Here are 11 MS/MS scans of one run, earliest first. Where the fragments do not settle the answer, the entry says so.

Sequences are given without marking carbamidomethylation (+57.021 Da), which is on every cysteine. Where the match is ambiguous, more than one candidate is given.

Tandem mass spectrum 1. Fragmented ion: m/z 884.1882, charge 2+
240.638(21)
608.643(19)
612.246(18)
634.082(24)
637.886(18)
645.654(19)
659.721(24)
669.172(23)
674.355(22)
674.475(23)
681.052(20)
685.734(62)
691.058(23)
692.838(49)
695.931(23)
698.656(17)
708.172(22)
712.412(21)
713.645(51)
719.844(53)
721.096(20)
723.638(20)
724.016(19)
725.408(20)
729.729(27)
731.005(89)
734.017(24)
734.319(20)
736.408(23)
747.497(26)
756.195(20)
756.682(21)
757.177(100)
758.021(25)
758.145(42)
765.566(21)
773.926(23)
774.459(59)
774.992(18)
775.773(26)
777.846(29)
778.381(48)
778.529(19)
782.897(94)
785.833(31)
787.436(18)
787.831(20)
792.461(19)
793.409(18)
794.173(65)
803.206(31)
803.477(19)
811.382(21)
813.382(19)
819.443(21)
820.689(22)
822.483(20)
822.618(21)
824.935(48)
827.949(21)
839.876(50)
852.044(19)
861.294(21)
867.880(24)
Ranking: unknown

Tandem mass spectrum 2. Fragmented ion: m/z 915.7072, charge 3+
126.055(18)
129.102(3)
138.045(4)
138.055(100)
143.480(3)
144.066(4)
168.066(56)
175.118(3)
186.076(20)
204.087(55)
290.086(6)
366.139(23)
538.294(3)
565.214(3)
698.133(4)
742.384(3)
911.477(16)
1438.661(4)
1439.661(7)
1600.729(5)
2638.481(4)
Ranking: no peptide assigned

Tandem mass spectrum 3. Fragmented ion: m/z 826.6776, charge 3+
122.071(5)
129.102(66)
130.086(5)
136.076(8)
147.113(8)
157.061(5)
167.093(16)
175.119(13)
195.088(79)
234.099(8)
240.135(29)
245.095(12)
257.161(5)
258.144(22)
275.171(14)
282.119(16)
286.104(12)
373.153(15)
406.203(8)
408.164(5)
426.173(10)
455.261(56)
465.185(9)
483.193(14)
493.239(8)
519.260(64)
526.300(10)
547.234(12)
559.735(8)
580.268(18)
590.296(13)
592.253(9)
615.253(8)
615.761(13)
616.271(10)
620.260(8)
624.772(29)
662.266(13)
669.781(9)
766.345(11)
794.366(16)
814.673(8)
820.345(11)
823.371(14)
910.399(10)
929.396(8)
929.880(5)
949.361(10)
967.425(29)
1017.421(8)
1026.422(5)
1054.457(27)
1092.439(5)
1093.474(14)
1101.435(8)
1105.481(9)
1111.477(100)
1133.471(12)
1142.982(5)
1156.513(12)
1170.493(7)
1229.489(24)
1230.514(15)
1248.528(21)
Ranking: unidentified

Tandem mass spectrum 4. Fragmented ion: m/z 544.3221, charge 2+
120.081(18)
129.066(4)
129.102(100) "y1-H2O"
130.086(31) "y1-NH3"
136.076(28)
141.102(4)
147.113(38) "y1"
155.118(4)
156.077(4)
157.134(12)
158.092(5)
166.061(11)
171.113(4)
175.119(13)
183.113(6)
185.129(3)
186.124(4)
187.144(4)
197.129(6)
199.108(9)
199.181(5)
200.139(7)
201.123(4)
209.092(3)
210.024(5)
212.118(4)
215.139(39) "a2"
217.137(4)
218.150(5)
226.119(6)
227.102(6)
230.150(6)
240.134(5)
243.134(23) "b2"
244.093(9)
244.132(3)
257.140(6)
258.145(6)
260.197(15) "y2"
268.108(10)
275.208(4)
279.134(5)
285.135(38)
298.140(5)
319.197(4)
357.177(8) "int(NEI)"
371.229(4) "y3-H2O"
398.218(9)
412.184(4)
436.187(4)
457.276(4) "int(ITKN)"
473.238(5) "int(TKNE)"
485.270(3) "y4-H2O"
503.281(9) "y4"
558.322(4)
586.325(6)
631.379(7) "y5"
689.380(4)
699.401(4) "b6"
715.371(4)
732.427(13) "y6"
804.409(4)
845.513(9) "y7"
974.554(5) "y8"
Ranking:
1. IEITKNEIK | 0.99
Mods: none
Formula: C48H86N12O16
Mass error: +1.1 ppm
Bond coverage: 8 of 8
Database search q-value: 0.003

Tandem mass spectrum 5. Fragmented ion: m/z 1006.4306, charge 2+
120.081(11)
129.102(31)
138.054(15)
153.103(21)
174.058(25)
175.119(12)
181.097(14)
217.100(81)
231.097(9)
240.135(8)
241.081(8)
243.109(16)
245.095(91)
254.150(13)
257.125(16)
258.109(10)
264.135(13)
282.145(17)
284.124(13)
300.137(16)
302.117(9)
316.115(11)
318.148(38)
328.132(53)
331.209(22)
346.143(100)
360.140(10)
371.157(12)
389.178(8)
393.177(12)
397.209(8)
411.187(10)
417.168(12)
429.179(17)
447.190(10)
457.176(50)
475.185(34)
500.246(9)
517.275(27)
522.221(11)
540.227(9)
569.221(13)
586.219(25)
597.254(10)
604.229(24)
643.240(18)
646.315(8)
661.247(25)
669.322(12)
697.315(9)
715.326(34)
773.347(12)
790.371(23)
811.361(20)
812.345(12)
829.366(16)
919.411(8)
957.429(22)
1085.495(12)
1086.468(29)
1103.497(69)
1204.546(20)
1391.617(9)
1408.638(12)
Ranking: unidentified

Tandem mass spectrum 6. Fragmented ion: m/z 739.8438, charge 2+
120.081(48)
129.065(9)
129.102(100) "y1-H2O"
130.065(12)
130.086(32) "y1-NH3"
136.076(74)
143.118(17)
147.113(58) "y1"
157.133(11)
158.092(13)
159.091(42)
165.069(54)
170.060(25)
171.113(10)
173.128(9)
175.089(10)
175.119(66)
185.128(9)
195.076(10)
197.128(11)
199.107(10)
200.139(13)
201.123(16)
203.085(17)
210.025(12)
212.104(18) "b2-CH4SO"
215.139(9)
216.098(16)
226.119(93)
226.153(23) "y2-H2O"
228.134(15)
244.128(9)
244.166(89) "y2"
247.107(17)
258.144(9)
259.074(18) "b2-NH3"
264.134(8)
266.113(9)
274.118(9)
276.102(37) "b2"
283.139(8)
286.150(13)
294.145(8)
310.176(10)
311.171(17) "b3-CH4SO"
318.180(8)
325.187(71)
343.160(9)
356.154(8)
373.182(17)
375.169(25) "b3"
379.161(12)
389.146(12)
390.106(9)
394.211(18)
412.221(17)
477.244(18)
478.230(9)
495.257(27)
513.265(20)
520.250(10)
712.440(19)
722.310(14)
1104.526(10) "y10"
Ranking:
1. M(ox)QVNCDLGGMIPK | 0.70

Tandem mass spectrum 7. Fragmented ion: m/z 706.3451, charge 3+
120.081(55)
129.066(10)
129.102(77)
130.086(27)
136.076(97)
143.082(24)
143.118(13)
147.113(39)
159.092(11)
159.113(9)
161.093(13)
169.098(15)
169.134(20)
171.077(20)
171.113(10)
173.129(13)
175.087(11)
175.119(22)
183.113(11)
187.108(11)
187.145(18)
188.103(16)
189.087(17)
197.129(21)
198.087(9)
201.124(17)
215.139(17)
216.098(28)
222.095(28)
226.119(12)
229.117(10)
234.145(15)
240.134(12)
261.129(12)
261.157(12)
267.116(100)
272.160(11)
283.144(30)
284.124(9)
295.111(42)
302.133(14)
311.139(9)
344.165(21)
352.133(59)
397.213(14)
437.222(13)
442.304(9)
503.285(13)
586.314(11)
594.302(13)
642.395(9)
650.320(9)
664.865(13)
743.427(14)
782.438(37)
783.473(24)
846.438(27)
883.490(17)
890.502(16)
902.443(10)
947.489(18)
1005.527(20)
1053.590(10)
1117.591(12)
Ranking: unknown

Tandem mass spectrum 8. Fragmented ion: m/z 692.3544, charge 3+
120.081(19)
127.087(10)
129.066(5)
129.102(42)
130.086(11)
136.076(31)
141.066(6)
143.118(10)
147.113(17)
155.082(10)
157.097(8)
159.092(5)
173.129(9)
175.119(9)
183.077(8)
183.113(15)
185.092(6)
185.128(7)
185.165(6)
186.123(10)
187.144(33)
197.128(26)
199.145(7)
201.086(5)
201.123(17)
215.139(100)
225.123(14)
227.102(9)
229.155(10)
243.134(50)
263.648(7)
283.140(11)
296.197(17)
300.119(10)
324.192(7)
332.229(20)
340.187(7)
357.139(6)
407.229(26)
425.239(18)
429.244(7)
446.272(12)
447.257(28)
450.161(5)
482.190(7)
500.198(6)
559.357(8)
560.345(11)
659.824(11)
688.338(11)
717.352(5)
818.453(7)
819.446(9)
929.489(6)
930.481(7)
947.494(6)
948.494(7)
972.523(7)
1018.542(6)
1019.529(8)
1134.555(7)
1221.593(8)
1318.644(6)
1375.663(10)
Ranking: no confident match

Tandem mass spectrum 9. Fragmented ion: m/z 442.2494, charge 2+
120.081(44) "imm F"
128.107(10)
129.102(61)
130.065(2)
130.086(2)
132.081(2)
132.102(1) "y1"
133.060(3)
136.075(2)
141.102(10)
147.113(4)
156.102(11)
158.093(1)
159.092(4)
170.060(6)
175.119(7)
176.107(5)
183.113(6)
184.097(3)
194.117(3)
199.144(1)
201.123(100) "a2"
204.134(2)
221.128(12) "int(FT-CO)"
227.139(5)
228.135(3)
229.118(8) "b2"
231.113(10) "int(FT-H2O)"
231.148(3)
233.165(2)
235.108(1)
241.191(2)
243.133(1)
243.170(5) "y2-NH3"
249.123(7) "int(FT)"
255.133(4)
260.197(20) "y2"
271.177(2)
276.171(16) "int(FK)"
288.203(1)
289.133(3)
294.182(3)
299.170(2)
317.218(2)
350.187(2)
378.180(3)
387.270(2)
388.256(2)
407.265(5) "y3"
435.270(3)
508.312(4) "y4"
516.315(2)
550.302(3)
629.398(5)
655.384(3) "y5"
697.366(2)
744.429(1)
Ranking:
1. DIFTFKL | 0.75

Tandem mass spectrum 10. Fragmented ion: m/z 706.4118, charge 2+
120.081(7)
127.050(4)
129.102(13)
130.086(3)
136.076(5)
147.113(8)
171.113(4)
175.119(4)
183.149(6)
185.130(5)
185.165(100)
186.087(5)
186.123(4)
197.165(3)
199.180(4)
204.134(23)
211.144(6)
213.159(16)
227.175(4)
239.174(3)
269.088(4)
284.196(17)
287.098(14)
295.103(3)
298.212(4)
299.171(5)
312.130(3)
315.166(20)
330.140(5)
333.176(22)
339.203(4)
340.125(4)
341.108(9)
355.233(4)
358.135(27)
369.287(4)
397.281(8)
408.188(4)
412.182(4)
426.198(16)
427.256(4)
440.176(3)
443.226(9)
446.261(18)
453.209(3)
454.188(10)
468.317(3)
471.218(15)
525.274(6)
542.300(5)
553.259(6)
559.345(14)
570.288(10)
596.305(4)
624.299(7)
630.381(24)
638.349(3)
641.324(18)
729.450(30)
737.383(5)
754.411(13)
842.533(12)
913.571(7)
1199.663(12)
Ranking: not identified

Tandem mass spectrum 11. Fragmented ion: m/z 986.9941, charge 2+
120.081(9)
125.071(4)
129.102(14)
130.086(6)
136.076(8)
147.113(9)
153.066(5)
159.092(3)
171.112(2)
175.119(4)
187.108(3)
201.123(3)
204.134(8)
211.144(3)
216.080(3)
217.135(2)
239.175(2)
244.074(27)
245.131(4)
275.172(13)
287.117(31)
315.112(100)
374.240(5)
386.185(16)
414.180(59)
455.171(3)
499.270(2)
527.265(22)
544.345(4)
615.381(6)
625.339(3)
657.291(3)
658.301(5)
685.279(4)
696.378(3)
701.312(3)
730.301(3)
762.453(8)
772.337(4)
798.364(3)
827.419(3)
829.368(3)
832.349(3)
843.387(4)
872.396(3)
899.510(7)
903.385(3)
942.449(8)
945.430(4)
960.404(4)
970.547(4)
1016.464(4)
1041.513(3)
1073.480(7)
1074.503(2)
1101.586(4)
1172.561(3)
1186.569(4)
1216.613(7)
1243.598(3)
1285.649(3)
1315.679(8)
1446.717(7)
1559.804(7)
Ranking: not identified

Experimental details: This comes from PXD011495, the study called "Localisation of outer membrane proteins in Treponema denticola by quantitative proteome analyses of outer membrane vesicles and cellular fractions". The sample was sourced from Treponema denticola ATCC 35405. Label-free proteomics of Treponema denticola outer membrane vesicles and cellular fractions to localise outer membrane proteins and lipoproteins. Whole cell samples are compared with other fractions across replicates. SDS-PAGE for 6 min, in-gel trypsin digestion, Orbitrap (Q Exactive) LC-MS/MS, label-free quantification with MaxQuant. Enzyme: trypsin. For these measurements the instrument was Q Exactive.